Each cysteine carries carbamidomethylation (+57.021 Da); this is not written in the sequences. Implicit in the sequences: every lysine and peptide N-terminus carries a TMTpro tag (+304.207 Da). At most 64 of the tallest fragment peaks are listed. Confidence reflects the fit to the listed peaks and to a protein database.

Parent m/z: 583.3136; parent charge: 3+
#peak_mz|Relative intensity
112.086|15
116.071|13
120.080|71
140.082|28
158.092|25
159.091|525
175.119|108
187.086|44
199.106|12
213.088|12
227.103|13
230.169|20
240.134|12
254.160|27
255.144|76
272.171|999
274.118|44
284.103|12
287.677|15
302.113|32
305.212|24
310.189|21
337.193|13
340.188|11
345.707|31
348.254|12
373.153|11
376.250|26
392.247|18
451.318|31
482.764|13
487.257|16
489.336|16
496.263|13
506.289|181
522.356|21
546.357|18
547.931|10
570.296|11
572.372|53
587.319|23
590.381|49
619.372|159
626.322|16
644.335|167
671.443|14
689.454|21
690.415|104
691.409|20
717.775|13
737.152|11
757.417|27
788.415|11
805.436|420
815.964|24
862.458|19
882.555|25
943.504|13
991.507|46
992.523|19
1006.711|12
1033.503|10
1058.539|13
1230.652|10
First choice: SNLADWLGSLDPR
ID confidence: 99%
Other contenders: none
Mods: only the fixed ones | Formula: C71[13C]7H123N19[15N]2O24 | Calculated mass: 1746.9225 Da | Error: -2.0 ppm | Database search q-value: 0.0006 | Source protein: NAD(+) hydrolase SARM1 (SARM1, Q6SZW1) | Organism: Homo sapiens | Residues whose order the peaks leave open: S9-D11
What each peak is: immonium R-NH3 112.086, y1-NH3 158.092, immonium W 159.091, y1 175.119, internal DP 213.088, y2-H2O 254.160, y2-NH3 255.144, y2 272.171, internal DW-CO 274.118, internal DW 302.113, intact tag 305.212, internal ADW 373.153, b1 392.247, b2 506.289, y5-NH3 570.296, y5 587.319, b3 619.372, y6-H2O 626.322, y6 644.335, b4 690.415, y7 757.417, b5-NH3 788.415, b5 805.436, y8 943.504, b6 991.507, y9 1058.539, b9-H2O 1230.652

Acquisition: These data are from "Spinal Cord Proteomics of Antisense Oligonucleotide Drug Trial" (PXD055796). The specimen is from Homo sapiens. Experimental condition: run type: fraction series; material: spinal cord tissue; extract: high-pH reversed-phase peptide fraction; fraction: 06. The proteins underwent trypsin digestion. The instrument was Orbitrap Astral, and the fragmentation method was HCD.